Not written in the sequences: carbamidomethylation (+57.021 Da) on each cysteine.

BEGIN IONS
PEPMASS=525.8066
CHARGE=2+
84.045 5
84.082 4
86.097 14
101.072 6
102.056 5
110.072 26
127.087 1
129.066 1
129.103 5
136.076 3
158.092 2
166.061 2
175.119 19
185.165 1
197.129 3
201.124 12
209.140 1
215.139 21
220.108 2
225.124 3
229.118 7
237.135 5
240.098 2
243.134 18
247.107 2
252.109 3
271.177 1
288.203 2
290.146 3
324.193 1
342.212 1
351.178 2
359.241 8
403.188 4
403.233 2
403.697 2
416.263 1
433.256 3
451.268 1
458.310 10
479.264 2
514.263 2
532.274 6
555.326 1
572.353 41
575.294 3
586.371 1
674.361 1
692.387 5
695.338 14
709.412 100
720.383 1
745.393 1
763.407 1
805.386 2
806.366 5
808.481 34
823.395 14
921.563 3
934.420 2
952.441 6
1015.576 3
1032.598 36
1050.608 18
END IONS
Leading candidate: ELVHNVALR
Est. probability: 0.99
Modified residues: none
Chemical formula: C46H79N15O13
Explained intensity: 69%
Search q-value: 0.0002
Measured neutral mass: 1049.599 Da
Order taken from the database: none
Matched peaks: 709.412 -> y6; 572.353 -> y5; 808.481 -> y7; 110.072 -> Imm-H; 215.139 -> a2; 175.119 -> y1; 243.134 -> b2; 1050.608 -> prec; 86.097 -> Imm-L/I; 458.310 -> y4; 359.241 -> y3; 692.387 -> y6-NH3; 237.135 -> int VH; 102.056 -> a1; 84.045 -> Imm-E-H2O; 225.124 -> b2-H2O; 575.294 -> b5-H2O; 921.563 -> y8; 252.109 -> int HN; 479.264 -> b4; 158.092 -> y1-NH3; 351.178 -> int VHN; 288.203 -> y2; 555.326 -> y5-NH3; 271.177 -> y2-NH3; 674.361 -> b6-H2O; 209.140 -> int VH-CO; 451.268 -> a4; 324.193 -> b3-H2O; 763.407 -> b7; 342.212 -> y3-NH3

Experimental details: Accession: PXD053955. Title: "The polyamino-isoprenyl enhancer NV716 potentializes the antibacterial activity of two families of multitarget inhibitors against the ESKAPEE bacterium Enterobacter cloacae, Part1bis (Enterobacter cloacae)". This sample is of Enterobacter cloacae origin. Conditions of this sample: strain: ATCC 23355; material: cell lysate; extract: streptavidin enrichment of click-labelled proteins. Protease: trypsin. Instrument for these spectra: Q Exactive Plus. Note that fragments of known charge are reported as if singly charged.